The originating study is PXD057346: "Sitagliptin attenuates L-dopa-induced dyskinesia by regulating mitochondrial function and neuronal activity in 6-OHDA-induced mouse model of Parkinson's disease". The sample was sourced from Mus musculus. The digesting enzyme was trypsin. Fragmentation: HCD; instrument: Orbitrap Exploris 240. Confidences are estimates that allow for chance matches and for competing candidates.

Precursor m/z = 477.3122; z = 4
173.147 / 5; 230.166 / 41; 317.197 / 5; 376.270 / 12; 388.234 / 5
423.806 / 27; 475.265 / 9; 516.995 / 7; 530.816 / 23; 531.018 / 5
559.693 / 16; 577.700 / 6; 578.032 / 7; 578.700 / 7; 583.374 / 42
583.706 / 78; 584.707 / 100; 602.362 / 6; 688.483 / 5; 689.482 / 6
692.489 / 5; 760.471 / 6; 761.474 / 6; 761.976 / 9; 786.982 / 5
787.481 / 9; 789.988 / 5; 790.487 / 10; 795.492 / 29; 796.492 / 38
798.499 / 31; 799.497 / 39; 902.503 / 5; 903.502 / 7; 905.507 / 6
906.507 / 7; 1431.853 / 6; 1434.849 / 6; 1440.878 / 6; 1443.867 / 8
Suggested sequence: (+229.16)-SASIK(+229.16)DIK(+229.16)K(+229.16) - fairly high, 90%
Modified residues: a TMT 6/10/11-plex tag on the N-terminus, a TMT 6/10/11-plex tag on K5, a TMT 6/10/11-plex tag on K8 and a TMT 6/10/11-plex tag on K9
Molecular formula: C75[13C]16H160N16[15N]4O22
Error: -12.4 ppm
Backbone bonds with an ion: 5 of 8
Source protein: DnaJ homolog subfamily B member 11 (Dnajb11, Q99KV1)
Protein positions: 35-43
Taxon: Mus musculus
Measured neutral mass: 1905.220 Da
Order taken from the database: I4-D6, I7-K8
Ions assigned:
230.166  cleaved tag
317.197  b1
376.270  y1
388.234  b2
423.806  y3++
475.265  b3
530.816  b6++